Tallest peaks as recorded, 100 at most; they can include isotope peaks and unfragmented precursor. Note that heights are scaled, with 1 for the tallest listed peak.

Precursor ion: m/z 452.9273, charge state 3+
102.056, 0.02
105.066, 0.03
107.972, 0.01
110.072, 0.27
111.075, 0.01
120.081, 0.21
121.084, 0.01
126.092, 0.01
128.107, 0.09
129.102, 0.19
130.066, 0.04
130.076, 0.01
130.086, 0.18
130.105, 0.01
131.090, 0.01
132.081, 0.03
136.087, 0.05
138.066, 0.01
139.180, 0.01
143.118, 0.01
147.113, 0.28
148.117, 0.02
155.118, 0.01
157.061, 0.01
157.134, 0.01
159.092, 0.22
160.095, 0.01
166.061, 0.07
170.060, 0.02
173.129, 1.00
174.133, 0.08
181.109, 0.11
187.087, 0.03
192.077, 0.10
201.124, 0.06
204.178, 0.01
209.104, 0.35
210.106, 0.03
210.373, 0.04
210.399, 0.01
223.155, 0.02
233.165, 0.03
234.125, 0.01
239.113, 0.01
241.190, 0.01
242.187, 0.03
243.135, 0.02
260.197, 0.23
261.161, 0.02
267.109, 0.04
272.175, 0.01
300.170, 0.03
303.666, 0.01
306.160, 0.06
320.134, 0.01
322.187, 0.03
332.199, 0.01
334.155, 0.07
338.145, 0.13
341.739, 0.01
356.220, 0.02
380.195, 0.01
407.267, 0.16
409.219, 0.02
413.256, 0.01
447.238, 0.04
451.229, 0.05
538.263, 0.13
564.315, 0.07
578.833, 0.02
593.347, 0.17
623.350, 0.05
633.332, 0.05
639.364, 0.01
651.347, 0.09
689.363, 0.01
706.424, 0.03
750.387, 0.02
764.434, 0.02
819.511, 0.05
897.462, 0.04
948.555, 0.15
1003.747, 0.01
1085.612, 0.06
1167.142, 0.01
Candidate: SIAHELLWFLK [secure]
PTMs: none
Elemental formula: C67H101N15O15
Monoisotopic mass: 1355.7602 Da
Explained intensity: 85%
Cleavages seen: 9 of 10
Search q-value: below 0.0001
Protein match: Thymidylate synthase 2 (thyA2, P11044)
Residues: 54-64
Taxon: Bacillus subtilis
Measured neutral mass: 1355.760 Da
Order not shown by the fragments: S1-I2
Ion assignments: 102.056 (imm(E)), 110.072 (imm(H)), 111.075 (imm(H) isotope), 120.081 (imm(F)), 121.084 (imm(F) isotope), 129.102 (y1-H2O), 130.086 (y1-NH3), 131.090 (y1-NH3 isotope), 147.113 (y1), 148.117 (y1 isotope), 159.092 (imm(W)), 160.095 (imm(W) isotope), 173.129 (a2), 174.133 (a2 isotope), 181.109 (int(AH-CO)), 201.124 (b2), 209.104 (int(AH)), 210.106 (int(AH) isotope), 233.165 (int(FL-CO)), 239.113 (int(HE-CO)), 242.187 (y2-H2O), 243.135 (int(EL)), 260.197 (y2), 261.161 (int(FL)), 267.109 (int(HE)), 272.175 (int(LW-CO)), 300.170 (int(LW)), 306.160 (int(WF-CO)), 320.134 (int(AHE-H2O)), 322.187 (int(IAH)), 334.155 (int(WF)), 338.145 (int(AHE)), 356.220 (int(ELL)), 380.195 (int(HEL)), 407.267 (y3), 409.219 (b4), 413.256 (int(LLW)), 447.238 (int(LWF)), 451.229 (int(IAHE)), 538.263 (b5), 578.833 (y9(2+)), 593.347 (y4), 623.350 (a6), 633.332 (b6-H2O), 651.347 (b6), 706.424 (y5), 764.434 (b7), 819.511 (y6), 948.555 (y7), 1085.612 (y8)

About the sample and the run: Sampled organism(s): Bacillus subtilis subsp. subtilis str. 168. Sample details: strain: 168. Cleavage enzyme: trypsin. The spectra were recorded on Q Exactive.